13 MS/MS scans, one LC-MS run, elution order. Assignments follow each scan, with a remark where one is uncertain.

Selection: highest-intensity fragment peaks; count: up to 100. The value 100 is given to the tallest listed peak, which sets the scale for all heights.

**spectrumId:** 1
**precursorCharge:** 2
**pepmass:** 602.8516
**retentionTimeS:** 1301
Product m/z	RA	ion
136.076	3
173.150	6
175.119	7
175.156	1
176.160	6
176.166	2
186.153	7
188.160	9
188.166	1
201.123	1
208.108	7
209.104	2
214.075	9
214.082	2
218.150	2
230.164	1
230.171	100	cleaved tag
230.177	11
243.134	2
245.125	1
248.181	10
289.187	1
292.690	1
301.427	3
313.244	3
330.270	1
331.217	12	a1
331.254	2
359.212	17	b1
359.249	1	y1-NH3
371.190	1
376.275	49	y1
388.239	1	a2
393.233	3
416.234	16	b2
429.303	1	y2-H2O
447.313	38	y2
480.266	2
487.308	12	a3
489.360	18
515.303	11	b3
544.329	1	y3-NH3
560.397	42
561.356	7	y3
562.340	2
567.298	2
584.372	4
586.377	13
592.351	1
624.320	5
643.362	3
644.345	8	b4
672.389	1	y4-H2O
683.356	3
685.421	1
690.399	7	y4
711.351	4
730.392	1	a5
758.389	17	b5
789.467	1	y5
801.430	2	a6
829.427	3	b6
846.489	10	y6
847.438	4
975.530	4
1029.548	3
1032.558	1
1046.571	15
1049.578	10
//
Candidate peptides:
#1 (tmt)-EGVQ(deam)NAK(tmt) 0.55
#2 (tmt)-EGVQN(deam)AK(tmt) 0.45
The doubt is over which residue is modified.

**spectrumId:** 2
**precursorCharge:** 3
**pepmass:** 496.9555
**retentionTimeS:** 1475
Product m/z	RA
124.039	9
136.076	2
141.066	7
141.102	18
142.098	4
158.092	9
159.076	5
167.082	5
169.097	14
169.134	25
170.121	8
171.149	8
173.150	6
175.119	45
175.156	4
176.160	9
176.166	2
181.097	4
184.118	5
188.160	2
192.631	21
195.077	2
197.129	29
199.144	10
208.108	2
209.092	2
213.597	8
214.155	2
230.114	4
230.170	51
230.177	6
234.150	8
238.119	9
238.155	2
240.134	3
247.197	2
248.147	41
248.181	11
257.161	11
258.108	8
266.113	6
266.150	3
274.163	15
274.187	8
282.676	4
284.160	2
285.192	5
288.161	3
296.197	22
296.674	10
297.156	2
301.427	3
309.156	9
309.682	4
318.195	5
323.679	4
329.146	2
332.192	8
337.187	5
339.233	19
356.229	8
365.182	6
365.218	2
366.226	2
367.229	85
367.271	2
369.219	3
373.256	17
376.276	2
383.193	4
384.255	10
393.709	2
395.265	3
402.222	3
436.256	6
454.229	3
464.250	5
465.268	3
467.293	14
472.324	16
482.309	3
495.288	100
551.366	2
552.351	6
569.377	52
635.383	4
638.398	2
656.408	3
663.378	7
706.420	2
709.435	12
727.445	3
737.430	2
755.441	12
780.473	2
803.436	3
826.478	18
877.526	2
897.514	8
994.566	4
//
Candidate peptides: unidentified

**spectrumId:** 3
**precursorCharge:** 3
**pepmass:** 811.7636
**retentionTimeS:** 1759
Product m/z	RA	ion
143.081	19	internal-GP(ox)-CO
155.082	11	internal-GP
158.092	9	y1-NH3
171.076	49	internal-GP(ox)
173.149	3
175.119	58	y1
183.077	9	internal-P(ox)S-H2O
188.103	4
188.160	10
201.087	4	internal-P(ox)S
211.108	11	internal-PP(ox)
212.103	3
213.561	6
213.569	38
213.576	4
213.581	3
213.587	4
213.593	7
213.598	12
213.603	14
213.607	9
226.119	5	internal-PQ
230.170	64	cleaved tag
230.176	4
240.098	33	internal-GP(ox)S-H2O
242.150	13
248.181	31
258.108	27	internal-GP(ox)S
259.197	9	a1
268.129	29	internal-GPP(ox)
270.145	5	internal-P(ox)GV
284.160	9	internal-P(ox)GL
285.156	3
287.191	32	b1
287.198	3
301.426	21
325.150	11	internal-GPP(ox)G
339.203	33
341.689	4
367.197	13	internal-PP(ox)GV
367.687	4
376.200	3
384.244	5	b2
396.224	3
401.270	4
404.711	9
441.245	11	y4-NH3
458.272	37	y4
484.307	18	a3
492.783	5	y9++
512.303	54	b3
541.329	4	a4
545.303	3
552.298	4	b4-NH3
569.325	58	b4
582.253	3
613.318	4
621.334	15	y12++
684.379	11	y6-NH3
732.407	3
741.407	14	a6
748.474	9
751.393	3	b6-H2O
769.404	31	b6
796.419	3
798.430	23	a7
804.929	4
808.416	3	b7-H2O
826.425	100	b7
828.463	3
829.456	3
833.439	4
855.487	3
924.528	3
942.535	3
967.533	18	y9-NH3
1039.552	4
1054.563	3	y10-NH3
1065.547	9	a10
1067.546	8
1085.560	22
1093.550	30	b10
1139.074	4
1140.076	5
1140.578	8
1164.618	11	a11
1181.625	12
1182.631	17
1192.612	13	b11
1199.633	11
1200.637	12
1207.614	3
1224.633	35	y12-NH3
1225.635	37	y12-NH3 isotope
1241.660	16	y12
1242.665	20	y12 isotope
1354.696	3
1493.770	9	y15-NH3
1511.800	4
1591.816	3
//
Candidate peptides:
#1 (tmt)-GPQGP(ox)SGPP(ox)GVP(ox)GSP(ox)GLSRP(ox)GLR 0.75

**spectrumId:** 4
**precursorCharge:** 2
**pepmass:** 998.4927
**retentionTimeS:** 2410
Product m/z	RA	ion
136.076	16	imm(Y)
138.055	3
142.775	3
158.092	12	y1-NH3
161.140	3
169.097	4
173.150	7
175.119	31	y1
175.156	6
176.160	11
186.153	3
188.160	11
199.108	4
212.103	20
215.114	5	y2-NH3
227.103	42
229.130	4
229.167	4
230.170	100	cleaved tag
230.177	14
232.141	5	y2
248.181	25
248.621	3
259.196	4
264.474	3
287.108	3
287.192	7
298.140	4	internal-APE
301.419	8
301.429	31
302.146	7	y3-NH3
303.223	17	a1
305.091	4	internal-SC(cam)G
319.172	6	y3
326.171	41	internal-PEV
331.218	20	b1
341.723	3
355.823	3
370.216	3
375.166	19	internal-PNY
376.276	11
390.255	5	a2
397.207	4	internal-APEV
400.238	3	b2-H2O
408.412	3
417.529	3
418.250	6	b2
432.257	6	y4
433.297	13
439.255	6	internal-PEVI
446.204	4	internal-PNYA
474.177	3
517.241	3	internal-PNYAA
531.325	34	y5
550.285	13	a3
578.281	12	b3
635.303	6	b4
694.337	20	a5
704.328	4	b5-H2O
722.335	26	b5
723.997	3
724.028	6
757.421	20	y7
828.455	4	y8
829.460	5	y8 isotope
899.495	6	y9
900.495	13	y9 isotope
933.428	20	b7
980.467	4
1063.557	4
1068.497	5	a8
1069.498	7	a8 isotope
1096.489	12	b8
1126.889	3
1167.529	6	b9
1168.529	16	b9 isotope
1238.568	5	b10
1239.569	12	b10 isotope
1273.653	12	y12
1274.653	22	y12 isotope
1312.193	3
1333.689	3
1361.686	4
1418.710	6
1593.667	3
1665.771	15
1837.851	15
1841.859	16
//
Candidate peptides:
#1 (tmt)-TSC(cam)GSPNYAAPEVISGR selected as M+1 0.85

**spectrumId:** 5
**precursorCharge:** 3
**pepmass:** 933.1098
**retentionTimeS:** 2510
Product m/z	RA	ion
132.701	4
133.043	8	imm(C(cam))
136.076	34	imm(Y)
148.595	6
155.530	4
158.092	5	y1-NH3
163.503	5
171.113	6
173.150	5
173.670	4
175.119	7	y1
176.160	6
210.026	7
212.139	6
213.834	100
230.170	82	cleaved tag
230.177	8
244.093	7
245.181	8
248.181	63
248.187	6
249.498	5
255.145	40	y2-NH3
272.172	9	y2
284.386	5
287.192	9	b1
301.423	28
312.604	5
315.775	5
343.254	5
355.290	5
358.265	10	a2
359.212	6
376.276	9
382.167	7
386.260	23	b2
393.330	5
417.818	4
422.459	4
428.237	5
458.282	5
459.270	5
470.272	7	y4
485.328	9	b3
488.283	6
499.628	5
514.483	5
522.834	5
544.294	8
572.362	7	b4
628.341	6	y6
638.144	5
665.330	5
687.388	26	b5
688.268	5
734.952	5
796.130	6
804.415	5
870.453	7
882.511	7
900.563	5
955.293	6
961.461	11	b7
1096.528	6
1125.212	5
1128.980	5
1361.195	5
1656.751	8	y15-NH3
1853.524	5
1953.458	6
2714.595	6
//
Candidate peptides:
#1 (tmt)-GVVSDNC(cam)YPFSGREQN(deam)EASPTPR 0.60
#2 (tmt)-GVVSDNC(cam)YPFSGREQ(deam)NEASPTPR 0.20
#3 (tmt)-GVVSDNC(cam)YPFSGREQNEASPTPR selected as M+1 0.10
A deamidated peptide is hard to tell from a heavier isotope of the unmodified one.

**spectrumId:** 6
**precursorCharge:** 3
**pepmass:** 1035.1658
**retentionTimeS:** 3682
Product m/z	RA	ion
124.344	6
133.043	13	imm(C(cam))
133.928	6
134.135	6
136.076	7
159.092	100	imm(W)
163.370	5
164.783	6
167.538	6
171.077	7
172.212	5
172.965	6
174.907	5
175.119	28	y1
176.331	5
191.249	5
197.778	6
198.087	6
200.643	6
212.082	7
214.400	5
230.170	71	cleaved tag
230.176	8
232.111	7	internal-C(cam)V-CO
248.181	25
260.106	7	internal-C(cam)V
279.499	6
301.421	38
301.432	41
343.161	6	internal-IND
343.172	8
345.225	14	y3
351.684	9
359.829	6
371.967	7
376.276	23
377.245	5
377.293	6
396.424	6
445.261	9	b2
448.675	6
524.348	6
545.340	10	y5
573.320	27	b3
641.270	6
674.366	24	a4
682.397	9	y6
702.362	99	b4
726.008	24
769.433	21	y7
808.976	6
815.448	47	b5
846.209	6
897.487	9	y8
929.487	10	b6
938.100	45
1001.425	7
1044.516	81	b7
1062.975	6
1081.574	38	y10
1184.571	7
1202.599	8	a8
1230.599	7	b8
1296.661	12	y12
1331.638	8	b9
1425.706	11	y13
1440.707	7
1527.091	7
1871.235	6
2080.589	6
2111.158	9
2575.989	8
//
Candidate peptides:
#1 (tmt)-TNQEINDWTSC(cam)VETNPSQSHSLGIR selected as M+1 0.99
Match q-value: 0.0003

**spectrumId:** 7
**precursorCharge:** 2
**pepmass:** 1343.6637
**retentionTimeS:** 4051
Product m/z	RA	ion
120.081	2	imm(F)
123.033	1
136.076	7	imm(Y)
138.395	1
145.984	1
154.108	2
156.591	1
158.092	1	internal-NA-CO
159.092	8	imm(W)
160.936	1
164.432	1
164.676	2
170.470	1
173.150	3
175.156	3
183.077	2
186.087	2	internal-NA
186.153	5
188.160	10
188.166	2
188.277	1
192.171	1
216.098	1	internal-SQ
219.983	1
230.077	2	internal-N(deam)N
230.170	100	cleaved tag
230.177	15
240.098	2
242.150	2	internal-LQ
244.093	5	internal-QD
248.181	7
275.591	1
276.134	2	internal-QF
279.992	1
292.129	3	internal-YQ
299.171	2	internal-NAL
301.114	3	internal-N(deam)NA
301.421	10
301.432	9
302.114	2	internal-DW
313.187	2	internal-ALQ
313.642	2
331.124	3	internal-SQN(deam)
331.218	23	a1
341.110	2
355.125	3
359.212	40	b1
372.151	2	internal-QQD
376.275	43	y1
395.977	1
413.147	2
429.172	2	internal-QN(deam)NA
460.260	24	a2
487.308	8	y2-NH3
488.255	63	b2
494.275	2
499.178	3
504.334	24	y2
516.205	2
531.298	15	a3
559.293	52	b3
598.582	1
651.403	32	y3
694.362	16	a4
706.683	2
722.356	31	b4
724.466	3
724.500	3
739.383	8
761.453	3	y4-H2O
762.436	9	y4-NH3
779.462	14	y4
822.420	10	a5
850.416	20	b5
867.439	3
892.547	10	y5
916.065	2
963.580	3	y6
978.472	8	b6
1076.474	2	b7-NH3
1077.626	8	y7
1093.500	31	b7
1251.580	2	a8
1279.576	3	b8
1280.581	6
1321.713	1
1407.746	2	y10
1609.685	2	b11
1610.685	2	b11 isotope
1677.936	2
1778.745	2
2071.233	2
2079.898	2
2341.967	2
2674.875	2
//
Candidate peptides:
#1 (tmt)-EEAYQQDWSQN(deam)NALQFQK(tmt) 0.80
#2 (tmt)-EEAYQQDWSQ(deam)NNALQFQK(tmt) 0.10

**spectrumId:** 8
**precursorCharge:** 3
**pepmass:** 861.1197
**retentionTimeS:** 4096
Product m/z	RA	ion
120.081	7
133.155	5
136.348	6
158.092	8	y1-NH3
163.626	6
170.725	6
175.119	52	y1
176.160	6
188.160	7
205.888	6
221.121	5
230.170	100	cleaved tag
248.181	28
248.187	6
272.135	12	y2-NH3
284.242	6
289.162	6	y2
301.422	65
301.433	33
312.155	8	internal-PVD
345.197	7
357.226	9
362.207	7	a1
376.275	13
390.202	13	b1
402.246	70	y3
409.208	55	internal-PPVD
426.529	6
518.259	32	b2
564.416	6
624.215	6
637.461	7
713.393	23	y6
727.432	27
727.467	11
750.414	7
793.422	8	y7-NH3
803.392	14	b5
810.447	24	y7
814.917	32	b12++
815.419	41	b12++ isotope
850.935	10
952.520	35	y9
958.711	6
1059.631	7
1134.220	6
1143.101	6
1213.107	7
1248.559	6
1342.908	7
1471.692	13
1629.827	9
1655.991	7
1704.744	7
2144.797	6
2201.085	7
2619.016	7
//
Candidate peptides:
#1 (tmt)-C(cam)QLGDRLNVEVDAAPPVDLNR selected as M+1 0.75
#2 (tmt)-C(cam)QLGDRLN(deam)VEVDAAPPVDLNR 0.10
A deamidated peptide is hard to tell from a heavier isotope of the unmodified one.

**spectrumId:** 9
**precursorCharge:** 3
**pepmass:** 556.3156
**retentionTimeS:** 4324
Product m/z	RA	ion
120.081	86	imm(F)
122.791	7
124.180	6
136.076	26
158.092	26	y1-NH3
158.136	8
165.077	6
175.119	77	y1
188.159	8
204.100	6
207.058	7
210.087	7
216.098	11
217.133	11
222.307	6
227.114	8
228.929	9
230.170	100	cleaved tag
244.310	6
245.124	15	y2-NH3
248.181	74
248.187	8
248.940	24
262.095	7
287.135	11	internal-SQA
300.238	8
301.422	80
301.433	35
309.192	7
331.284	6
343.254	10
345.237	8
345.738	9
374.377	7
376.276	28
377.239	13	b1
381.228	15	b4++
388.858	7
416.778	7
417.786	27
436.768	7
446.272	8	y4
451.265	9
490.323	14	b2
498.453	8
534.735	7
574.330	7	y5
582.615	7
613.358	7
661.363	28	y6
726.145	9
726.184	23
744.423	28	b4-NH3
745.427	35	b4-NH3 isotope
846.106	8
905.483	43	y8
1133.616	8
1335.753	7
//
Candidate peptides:
#1 (tmt)-FLRDPFSQALSR selected as M+1 0.99
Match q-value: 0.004

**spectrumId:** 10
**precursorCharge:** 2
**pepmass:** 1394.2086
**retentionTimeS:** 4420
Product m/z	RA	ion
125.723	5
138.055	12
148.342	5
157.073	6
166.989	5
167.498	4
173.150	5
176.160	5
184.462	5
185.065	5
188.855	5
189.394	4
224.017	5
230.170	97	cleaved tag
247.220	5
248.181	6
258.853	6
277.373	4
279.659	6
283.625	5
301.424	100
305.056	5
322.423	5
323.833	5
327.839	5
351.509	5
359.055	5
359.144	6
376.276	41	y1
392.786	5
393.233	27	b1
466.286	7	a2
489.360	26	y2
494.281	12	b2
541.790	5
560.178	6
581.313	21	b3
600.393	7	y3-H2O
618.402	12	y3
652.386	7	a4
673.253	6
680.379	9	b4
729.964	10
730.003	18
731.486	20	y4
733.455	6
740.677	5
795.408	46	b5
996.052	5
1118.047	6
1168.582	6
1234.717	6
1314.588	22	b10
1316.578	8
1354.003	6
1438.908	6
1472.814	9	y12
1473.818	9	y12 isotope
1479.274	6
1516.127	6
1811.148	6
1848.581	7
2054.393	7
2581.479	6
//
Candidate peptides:
#1 (tmt)-YTSVDTSSEDPGNSESGILELK(tmt) selected as M+1 0.90
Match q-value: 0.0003

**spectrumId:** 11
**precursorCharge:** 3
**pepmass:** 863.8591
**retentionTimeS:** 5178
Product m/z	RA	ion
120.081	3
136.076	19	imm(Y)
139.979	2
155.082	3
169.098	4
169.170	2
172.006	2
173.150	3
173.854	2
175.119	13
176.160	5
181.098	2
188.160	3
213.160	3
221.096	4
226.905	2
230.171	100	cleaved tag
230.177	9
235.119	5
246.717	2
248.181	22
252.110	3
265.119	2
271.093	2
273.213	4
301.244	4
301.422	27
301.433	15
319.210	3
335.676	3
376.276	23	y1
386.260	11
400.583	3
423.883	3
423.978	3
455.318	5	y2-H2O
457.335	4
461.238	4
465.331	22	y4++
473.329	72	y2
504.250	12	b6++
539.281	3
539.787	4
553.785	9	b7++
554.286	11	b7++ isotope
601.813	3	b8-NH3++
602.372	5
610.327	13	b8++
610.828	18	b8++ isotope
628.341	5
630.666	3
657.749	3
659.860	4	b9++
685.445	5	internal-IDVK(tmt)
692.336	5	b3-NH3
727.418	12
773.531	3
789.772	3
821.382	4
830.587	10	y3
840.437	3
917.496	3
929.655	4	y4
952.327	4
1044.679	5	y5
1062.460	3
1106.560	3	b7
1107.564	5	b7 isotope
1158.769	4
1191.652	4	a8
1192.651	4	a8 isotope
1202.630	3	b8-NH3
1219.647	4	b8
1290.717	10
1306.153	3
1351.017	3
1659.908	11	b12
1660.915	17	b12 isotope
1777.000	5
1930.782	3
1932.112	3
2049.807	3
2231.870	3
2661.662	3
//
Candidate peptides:
#1 (tmt)-RYC(cam)PNSVLVIIDVK(tmt)PK(tmt) selected as M+1 0.99
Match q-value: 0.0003

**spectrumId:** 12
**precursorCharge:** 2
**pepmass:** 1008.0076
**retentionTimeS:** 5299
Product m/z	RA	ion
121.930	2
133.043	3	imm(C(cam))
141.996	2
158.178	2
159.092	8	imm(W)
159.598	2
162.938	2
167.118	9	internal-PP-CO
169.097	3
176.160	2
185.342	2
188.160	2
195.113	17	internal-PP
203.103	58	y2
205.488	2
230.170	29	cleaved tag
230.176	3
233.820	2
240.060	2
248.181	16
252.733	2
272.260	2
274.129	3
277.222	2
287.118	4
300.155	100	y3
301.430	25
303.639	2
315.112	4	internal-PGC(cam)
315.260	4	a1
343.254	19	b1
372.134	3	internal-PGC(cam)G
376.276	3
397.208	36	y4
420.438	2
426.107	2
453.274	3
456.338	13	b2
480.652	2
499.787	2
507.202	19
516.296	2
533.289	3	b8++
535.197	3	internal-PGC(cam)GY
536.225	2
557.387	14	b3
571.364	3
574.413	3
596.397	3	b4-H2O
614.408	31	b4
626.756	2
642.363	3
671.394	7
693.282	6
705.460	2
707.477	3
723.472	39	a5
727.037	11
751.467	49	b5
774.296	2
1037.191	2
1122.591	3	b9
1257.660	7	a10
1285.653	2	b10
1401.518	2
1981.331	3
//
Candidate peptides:
#1 (tmt)-LLTGHPGC(cam)GYWFPPPS 0.99
Error: +1.6 ppm; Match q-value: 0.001; Cleavage: one end was not made by the enzyme

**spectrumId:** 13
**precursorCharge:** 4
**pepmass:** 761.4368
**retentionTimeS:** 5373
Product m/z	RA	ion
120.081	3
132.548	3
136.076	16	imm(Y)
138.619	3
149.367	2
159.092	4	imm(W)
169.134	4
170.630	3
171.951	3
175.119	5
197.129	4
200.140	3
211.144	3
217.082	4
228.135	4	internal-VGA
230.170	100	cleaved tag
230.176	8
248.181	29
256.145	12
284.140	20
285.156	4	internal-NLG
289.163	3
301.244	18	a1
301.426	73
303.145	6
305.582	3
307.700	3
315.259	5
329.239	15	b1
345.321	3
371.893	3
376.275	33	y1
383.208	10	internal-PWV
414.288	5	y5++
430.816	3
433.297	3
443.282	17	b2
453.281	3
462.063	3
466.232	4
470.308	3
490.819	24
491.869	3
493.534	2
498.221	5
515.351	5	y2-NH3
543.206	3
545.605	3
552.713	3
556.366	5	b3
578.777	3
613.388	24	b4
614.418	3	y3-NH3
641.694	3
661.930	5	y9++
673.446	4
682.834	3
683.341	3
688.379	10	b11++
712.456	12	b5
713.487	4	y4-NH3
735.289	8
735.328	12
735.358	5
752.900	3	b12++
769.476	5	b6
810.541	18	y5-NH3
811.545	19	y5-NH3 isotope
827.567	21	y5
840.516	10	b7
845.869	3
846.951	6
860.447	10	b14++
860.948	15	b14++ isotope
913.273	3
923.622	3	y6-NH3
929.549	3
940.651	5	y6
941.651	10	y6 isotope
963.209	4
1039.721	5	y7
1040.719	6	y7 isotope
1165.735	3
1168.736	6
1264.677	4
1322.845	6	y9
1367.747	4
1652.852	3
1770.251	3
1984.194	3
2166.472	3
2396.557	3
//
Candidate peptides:
#1 (tmt)-VNLGVGAYRTDESQPWVLPVVRK(tmt) selected as M+1 0.80
#2 (tmt)-VNLGVGAYRTDESQ(deam)PWVLPVVRK(tmt) 0.15
A deamidated peptide is hard to tell from a heavier isotope of the unmodified one.

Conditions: Derived from Mus musculus. Conditions of this sample: run type: fraction series; material: hippocampus; time: 12 months of age; extract: RIPA-insoluble fraction (8 M urea, 2% SDS); tmt mix: wild type and N40K transgenic; fraction: 33. Digestion enzyme: trypsin. Instrument used: Q Exactive HF. Fragmentation used: HCD.